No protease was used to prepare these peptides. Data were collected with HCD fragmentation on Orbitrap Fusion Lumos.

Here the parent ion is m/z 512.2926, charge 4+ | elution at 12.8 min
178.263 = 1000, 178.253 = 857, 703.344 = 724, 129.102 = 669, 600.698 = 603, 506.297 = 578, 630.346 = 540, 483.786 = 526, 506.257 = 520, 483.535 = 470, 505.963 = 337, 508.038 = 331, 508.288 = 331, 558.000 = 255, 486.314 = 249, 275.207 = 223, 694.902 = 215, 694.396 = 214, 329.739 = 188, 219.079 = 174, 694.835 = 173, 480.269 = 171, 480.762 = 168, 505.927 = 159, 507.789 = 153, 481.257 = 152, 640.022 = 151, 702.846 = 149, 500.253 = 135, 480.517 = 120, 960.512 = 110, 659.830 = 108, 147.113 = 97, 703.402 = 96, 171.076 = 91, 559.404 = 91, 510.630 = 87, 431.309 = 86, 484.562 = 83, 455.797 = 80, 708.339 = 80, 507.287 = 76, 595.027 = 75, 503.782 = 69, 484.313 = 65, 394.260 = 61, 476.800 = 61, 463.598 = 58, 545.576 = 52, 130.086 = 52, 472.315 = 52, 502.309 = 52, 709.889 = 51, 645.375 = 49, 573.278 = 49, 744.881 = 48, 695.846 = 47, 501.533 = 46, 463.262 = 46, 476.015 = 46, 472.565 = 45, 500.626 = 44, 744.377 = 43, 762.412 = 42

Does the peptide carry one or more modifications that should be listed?
Nope.

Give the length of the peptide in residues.
The peptide is 17 residues long.

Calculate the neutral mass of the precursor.
The neutral mass is 2045.141 Da, from (m/z − 1.00728) × 4.

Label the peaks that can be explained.
- y1, 147.113
- y3, 431.309
- y4, 559.404
- y5^2, 329.739
- y6^2, 394.260
- y14^3, 558.000
- y15^3, 600.698
- y16^4, 483.535
- b13^2, 744.377
- y1-H2O, 129.102
- y1-NH3, 130.086
- a2, 219.079
- precursor-H2O^4, 507.789
- precursor-NH3^4, 508.038
- y16^4+i, 483.786
- precursor-NH3^4+i, 508.288
- b13^2+i, 744.881

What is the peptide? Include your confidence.
DMKVRKSSTPEEVKKRK, probability 99%